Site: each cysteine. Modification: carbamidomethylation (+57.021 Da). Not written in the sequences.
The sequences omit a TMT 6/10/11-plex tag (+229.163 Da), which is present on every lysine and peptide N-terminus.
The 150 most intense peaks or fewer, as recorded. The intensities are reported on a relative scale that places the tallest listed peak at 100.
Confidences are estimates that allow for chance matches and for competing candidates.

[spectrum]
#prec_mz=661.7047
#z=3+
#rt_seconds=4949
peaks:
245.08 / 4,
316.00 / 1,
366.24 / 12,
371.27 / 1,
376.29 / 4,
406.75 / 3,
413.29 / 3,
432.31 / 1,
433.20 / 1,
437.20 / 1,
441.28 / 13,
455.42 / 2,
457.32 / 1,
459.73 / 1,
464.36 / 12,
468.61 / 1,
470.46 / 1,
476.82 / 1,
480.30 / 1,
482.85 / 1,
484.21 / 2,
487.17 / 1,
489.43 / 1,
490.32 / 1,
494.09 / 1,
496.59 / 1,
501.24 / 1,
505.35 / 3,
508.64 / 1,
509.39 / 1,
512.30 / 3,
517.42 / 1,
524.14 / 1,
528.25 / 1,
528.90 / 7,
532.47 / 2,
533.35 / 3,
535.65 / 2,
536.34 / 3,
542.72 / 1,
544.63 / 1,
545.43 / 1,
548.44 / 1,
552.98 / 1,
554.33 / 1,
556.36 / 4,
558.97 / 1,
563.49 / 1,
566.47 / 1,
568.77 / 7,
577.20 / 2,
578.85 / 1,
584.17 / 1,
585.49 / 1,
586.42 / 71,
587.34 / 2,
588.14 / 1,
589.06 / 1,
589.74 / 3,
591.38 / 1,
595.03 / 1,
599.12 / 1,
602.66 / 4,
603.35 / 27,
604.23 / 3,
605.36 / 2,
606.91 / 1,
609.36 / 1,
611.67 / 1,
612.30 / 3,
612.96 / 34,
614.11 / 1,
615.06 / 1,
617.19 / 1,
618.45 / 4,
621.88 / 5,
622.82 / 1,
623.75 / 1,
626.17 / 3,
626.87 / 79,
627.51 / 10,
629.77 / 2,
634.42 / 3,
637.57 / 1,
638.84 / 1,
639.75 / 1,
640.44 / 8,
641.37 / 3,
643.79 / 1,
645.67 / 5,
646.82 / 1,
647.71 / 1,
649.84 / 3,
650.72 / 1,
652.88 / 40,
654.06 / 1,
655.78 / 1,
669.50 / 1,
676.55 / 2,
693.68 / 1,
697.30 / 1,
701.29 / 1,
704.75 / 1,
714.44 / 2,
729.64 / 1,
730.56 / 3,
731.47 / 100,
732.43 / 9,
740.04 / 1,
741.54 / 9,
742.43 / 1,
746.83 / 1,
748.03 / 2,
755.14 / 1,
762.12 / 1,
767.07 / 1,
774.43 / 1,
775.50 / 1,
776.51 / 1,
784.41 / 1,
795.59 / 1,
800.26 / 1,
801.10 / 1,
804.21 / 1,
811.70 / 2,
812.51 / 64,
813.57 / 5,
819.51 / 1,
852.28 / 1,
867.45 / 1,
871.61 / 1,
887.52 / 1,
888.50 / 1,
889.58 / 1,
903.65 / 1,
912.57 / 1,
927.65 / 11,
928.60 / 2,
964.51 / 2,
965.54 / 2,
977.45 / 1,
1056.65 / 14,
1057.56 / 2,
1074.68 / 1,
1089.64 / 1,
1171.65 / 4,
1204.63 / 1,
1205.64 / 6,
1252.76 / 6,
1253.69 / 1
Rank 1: GGLVGQAPM(ox)PVPEEK
Certainty: 99%
Modifications: oxidation on M9
Calculated mass: 1982.0912 Da
Intensity explained: 62%
Bond coverage: 8 of 14
Protein: Death-inducer obliterator 1 (DIDO1, Q9BTC0)
Position in protein: 1598-1612
Order not fixed by the main ion series: G1-V4, G5-Q6, P8-M9, P10-V11
Labelled peaks:
mz,ion
731.47,y4
626.87,b11^2
586.42,y8^2
812.51,b7
612.96,y9-H2O^2
1056.65,b9
366.24,y4^2
464.36,y6^2
927.65,y6
741.54,b6
732.43,y4+i
1252.76,b11
621.88,y9^2
556.36,b4
376.29,y1
1171.65,y8
505.35,y2
634.42,y3
1057.56,b9+i
928.60,y6+i
742.43,b6+i
1253.69,b11+i

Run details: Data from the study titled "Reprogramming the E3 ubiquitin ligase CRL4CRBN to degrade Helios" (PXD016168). The origin of the sample is Homo sapiens. The sample: run type: fraction series; strain: Jurkat; material: cells; health: T-cell acute lymphoblastic leukemia cell line; time: 4 hours; tmt channels: vehicle (DMSO) x3, ALV1 1 µM, ALV2 1 µM; fraction: 22. The digesting enzyme was trypsin. Instrument: Orbitrap Fusion Lumos, CID. Fragment masses are of low resolution, good to about 0.5 m/z.